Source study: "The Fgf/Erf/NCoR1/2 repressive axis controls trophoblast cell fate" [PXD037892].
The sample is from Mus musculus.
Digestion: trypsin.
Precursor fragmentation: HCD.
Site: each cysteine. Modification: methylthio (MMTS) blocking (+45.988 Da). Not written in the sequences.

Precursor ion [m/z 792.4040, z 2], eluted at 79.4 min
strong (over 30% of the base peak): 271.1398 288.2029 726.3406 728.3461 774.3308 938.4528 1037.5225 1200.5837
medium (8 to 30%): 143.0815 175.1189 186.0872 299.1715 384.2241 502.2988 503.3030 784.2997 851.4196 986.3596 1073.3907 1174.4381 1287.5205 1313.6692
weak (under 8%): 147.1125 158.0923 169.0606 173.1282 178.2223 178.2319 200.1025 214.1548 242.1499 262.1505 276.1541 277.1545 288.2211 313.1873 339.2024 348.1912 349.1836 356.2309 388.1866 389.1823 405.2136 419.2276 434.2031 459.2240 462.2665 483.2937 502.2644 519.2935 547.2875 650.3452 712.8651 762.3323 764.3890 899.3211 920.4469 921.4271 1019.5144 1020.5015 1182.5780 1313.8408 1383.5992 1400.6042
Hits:
1. AAQLYVSSNSTLSSR (high, 99%)
Calculated monoisotopic mass: 1582.7951 Da
Precursor mass error: -1.0 ppm
Matched intensity: 48%
Cleavages seen: 12 of 14
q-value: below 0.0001
Precursor neutral mass: 1582.793 Da
Order taken from the database: S10-T11
Peak identities:
m/z 143.08: b2
m/z 158.09: y1-NH3
m/z 175.12: y1
m/z 200.10: internal-AQ
m/z 214.15: internal-QL-CO
m/z 242.15: internal-QL
m/z 262.15: y2
m/z 271.14: b3
m/z 277.15: internal-LY
m/z 313.19: internal-AQL
m/z 349.18: y3
m/z 356.23: a4
m/z 384.22: b4
m/z 405.21: internal-QLY
m/z 462.27: y4
m/z 519.29: a5
m/z 547.29: b5
m/z 650.35: y6
m/z 764.39: y7
m/z 851.42: y8
m/z 920.45: y9-H2O
m/z 921.43: y9-NH3
m/z 938.45: y9
m/z 1019.51: y10-H2O
m/z 1020.50: y10-NH3
m/z 1037.52: y10
m/z 1182.58: y11-H2O
m/z 1200.58: y11
m/z 1313.67: y12